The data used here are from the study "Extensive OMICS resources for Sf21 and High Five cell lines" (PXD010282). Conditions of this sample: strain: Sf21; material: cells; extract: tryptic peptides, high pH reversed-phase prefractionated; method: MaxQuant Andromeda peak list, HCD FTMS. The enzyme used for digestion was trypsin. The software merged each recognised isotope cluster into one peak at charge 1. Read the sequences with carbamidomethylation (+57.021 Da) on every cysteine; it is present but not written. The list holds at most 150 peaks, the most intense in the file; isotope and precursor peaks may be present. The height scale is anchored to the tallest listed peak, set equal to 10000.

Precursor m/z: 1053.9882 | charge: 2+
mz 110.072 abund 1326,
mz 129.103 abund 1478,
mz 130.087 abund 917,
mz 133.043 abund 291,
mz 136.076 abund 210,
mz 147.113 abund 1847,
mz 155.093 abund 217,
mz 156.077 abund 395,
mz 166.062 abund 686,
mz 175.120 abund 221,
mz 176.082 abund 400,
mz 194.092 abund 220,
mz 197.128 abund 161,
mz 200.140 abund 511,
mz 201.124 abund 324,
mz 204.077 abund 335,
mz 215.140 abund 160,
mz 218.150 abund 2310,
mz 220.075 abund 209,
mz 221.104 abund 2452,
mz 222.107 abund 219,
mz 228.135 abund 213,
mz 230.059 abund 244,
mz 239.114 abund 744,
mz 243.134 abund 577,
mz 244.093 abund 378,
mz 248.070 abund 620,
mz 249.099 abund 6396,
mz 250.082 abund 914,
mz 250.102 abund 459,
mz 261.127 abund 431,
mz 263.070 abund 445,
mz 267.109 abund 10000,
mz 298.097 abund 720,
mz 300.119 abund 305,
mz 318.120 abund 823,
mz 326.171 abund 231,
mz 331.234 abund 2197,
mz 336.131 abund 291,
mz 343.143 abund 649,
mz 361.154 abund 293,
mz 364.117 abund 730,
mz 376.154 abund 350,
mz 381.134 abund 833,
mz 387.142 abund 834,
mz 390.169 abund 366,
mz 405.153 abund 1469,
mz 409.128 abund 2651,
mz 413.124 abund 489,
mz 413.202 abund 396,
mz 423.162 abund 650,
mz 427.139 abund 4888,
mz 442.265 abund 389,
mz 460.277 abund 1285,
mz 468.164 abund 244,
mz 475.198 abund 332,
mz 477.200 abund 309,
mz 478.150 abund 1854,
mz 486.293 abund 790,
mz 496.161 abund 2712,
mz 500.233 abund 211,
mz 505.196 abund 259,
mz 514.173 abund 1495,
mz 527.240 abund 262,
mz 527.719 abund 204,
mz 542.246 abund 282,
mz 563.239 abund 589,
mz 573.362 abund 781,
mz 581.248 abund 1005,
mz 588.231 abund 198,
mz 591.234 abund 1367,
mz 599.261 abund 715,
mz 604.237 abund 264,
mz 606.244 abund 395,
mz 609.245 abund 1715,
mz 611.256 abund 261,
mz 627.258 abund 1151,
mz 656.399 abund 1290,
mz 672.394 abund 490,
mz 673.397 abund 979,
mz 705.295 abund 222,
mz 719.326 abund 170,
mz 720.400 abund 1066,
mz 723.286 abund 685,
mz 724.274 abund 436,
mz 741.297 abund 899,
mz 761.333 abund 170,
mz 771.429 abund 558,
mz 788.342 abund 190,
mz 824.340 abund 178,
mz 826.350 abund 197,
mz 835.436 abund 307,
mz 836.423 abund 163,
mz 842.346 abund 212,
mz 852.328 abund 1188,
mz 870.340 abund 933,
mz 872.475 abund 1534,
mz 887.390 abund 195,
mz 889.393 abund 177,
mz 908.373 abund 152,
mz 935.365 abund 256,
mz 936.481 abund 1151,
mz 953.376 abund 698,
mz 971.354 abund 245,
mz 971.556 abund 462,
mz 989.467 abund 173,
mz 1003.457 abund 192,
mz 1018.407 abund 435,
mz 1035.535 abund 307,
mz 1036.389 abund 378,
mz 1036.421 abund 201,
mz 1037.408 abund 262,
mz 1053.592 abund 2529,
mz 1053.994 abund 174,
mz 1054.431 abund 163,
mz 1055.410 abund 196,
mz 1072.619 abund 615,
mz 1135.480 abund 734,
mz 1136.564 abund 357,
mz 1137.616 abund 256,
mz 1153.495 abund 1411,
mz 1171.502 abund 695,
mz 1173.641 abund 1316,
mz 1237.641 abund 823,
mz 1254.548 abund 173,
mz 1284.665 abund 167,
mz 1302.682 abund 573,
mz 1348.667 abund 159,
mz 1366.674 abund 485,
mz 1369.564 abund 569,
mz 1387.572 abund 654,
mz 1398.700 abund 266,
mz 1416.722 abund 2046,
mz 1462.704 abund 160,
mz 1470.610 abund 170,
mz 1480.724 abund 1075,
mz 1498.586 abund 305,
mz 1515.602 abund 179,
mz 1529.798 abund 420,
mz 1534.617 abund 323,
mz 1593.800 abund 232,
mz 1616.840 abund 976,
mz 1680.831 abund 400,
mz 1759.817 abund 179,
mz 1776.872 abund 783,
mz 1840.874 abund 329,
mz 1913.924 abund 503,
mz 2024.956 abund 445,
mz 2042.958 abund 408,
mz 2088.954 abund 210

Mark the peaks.
147.113 (y1 +K), 218.150 (y2 +A), 331.234 (y3 +L), 460.277 (y4 +E), 573.362 (y5 +L), 720.400 (y6 +M[+15.9949]), 835.436 (y7 +D), 936.481 (y8 +T), 1035.535 (y9 +V), 1237.641 (y11 +TT), 1366.674 (y12 +E), 1480.724 (y13 +N), 1593.800 (y14 +I), 1680.831 (y15 +S), 1840.874 (y16 +C), 989.467 (y17^2+ +H), 267.109 (b2 +EH), 427.139 (b3 +C), 514.173 (b4 +S), 627.258 (b5 +I), 741.297 (b6 +N), 870.340 (b7 +E), 1171.502 (b10 +TTV), 1387.572 (b12 +TD), 1534.617 (b13 +M[+15.9949]), 824.340 (b14^2+ +L), 129.103 (y1-18), 130.087 (y1-17), 200.140 (y2-18), 201.124 (y2-17), 442.265 (y4-18), 656.399 (y6-64), 771.429 (y7-64), 872.475 (y8-64), 1173.641 (y11-64), 1302.682 (y12-64), 1348.667 (y12-18), 1416.722 (y13-64), 1462.704 (y13-18), 1529.798 (y14-64), 1616.840 (y15-64), 1776.872 (y16-64), 1913.924 (y17-64), 249.099 (b2-18), 409.128 (b3-18), 496.161 (b4-18), 609.245 (b5-18), 723.286 (b6-18), 724.274 (b6-17), 852.328 (b7-18), 953.376 (b8-18), 527.719 (b9-18^2+), 1153.495 (b10-18), 1254.548 (b11-18), 1369.564 (b12-18), 1470.610 (b13-64), 239.114 (a2), 599.261 (a5), 842.346 (a7), 1053.994 (precursor^2+), 215.140 (int. LE-28), 220.075 (int. CS-28), 228.135 (int. IN), 230.059 (int. CS-18), 243.134 (int. LE), 244.093 (int. NE), 248.070 (int. CS), 261.127 (int. M[+15.9949]L), 263.070 (int. DM[+15.9949]), 298.097 (int. HC), 343.143 (int. CSI-18), 361.154 (int. CSI), 364.117 (int. TDM[+15.9949]), 376.154 (int. DM[+15.9949]L), 390.169 (int. M[+15.9949]LE), 475.198 (int. CSIN), 477.200 (int. TDM[+15.9949]L), 505.196 (int. DM[+15.9949]LE), 110.072 (immonium H), 133.043 (immonium C(cam)), 250.102 (b2-18 isotope)

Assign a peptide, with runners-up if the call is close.
EHCSINETTVTDM[+15.9949]LELAK
How sure: near certain, 99%
Other candidates: n/a

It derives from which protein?
26S proteasome non-ATPase regulatory subunit 14 (LOC118281829, A0A2H1VXS1, Spodoptera frugiperda), residues 237 to 254.

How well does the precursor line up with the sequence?
The calculated m/z equals 1053.9877; accordingly, the error equals +0.4 ppm.

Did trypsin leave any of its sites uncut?
Zero missed sites.